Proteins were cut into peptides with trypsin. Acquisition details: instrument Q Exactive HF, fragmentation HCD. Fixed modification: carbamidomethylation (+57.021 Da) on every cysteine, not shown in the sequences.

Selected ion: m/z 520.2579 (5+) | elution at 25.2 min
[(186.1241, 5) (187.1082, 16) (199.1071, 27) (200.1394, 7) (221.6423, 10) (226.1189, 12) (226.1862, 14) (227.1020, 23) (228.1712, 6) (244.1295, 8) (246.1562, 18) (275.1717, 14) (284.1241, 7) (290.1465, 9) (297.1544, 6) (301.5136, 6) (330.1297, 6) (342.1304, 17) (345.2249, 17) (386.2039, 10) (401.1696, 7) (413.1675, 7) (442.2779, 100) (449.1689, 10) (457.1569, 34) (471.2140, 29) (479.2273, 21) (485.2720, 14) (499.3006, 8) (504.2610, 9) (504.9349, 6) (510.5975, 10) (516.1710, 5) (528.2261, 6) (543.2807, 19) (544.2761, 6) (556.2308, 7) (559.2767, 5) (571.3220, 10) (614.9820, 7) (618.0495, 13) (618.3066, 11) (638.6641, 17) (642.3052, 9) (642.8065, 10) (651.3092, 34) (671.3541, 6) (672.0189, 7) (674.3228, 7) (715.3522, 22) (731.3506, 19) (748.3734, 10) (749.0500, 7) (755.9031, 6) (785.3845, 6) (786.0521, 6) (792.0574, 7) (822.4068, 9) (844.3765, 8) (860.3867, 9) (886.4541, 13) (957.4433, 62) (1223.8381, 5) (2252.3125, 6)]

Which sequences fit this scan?
AGPEDDVAAKDVKTDKPECEPVAR [0.99]

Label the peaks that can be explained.
int(PE-CO) (199.1071), int(AK) (200.1394), y(4)^2 (221.6423), b(3) (226.1189), int(PE) (227.1020), int(VK) (228.1712), int(KD) (244.1295), y(2) (246.1562), int(GPE) (284.1241), int(DDV) (330.1297), int(PED) (342.1304), y(3) (345.2249), int(AAKD) (386.2039), int(DDVA) (401.1696), y(4) (442.2779), int(PEDD) (457.1569), y(8)^2 (479.2273), y(5) (571.3220), y(16)^3 (614.9820), y(17)^3 (638.6641), y(11)-H2O^2 (642.3052), y(11)-H2O^2 13C (642.8065), y(11)^2 (651.3092), y(12)^2 (715.3522), y(6) (731.3506), y(20)^3 (748.3734), y(14)^2 (822.4068), y(7) (860.3867), y(15)^2 (886.4541), y(8) (957.4433)

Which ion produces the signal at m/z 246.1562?
The peak at m/z 246.1562 is the ion y(2), which here means the last 2 residues (AR), charge 1+.

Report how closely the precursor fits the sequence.
The theoretical value, m/z 520.2561, yields a relative error of +3.5 ppm.

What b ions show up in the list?
b3.